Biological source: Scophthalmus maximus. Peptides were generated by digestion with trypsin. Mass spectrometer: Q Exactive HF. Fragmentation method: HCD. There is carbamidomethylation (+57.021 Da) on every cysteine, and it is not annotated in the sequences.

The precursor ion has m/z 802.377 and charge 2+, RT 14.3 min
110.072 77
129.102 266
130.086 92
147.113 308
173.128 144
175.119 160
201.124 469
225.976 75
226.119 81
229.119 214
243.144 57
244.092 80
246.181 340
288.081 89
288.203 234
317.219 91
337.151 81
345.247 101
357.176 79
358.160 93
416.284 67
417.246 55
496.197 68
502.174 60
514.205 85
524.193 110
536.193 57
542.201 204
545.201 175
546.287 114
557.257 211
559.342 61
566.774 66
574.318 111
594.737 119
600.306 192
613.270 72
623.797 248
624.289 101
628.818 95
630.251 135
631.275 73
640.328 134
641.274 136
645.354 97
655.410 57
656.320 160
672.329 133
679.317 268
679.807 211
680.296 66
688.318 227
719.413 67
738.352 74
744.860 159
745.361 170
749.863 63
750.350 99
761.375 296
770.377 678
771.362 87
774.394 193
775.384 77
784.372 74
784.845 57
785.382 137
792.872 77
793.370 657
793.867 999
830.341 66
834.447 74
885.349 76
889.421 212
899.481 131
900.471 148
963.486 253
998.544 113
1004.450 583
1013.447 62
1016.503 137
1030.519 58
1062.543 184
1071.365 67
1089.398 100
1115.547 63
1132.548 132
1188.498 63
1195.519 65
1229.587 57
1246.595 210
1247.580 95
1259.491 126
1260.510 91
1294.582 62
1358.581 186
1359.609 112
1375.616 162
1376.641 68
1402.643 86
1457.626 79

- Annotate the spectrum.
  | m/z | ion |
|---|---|
| 147.113 | y1 |
| 246.181 | y2 |
| 345.247 | y3 |
| 416.284 | y4 |
| 719.413 | y7 |
| 834.447 | y8 |
| 963.486 | y9 |
| 1062.543 | y10 |
| 600.306 | y11 2+ |
| 628.818 | y12 2+ |
| 672.329 | y13 2+ |
| 542.201 | b5 |
| 641.274 | b6 |
| 885.349 | b8 |
| 1089.398 | b10 |
| 545.201 | b10 2+ |
| 594.737 | b11 2+ |
| 1259.491 | b12 |
| 630.251 | b12 2+ |
| 1358.581 | b13 |
| 1457.626 | b14 |
| 129.102 | y1-H2O |
| 130.086 | y1-NH3 |
| 645.354 | y6-NH3 |
| 655.410 | y7-CH4SO |
| 899.481 | y9-CH4SO |
| 998.544 | y10-CH4SO |
| 524.193 | b5-H2O |
| 536.193 | b10-H2O 2+ |
| 514.205 | a5 |
| 770.377 | precursor-CH4SO 2+ |
| 793.370 | precursor-H2O 2+ |
| 793.867 | precursor-NH3 2+ |
| 110.072 | imm H |

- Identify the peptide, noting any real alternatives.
  EMSGHVEDGM(ox)VAVVK 0.99
Further peaks fit a co-eluting peptide: DIENKDDEVEEIR, 2+, precursor 802.38. Ions: y1 175.119, b2 229.119, y2 288.203, b3 358.160, y3 417.246, y4 546.287, y6 774.394, y7 889.421, y8 1004.450, y9 1132.548, y10 1246.595